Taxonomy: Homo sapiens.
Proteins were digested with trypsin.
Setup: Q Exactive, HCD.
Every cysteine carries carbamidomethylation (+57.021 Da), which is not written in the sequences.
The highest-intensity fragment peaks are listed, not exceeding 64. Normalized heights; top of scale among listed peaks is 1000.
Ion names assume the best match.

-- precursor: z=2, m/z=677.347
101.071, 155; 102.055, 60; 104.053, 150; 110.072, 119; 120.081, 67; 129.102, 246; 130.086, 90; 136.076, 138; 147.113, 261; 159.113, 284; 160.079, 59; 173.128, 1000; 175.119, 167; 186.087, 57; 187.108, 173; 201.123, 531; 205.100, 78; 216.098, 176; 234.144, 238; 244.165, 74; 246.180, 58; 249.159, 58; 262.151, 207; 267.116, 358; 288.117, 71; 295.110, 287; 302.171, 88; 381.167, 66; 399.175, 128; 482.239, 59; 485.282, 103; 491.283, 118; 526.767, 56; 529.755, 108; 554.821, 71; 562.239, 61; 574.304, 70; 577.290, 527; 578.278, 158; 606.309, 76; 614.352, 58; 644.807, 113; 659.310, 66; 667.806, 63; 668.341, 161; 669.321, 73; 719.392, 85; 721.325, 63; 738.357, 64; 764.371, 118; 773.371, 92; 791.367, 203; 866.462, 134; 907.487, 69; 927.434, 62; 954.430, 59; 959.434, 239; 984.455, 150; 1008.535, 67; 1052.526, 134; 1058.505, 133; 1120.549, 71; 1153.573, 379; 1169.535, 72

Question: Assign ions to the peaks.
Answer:
147.113,y1
234.144,y2
491.283,y4
606.309,y5
719.392,y6
866.462,y7
1052.526,y9
526.767,y9++
1153.573,y10
577.290,y10++
201.123,b2
302.171,b3
1120.549,b10
129.102,y1-H2O
130.086,y1-NH3
173.128,a2
668.341,precursor-H2O++
288.117,int TGE
102.055,imm E
120.081,imm F

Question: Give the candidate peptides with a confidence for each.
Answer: TVTGEFIDKESK, almost certain, 99%

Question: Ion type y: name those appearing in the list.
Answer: y1, y2, y4, y5, y6, y7, y9 and y10.